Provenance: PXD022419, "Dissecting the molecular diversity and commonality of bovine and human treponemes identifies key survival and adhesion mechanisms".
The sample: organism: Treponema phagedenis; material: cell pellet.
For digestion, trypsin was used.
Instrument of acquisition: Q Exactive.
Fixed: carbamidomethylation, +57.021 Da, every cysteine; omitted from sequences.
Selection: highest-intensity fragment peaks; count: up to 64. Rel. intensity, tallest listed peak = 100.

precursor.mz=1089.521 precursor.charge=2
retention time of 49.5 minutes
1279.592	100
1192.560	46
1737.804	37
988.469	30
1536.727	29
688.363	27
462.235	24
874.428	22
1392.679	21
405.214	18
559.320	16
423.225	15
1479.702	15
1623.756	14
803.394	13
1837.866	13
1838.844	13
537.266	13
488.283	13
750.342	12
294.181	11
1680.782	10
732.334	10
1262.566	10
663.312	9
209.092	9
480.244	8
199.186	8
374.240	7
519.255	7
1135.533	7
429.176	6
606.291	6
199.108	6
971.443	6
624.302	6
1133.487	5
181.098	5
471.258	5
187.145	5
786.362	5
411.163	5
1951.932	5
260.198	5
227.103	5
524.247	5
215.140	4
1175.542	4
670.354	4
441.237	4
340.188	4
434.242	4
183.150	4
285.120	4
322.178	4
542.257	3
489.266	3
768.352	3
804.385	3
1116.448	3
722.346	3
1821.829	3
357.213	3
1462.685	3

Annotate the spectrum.
  187.145 internal IT-CO
  199.108 a2
  209.092 b2-H2O
  215.140 internal IT
  227.103 b2
  260.198 y2
  322.178 b3-H2O
  340.188 b3
  357.213 y3-NH3
  374.240 y3
  405.214 internal ISGF
  423.225 b4-H2O
  429.176 internal EANN
  441.237 b4
  471.258 y4-NH3
  480.244 b5-H2O
  488.283 y4
  537.266 b6-H2O
  559.320 y5
  624.302 b7-H2O
  670.354 y6-H2O
  688.363 y6
  768.352 b9-H2O
  786.362 b9
  803.394 y7
  874.428 y8
  971.443 y9-NH3
  988.469 y9
  1135.533 y10
  1175.542 y11-NH3
  1192.560 y11
  1262.566 y12-NH3
  1279.592 y12
  1392.679 y13
  1462.685 y14-NH3
  1479.702 y14
  1536.727 y15
  1623.756 y16
  1680.782 y17
  1737.804 y18
  1821.829 y19-NH3
  1838.844 y19
  1951.932 y20

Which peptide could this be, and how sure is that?
  EPITGGSGSISGFNADEANNLK (secure)

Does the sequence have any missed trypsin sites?
It has none.

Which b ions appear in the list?
b2, b3, b4 and b9.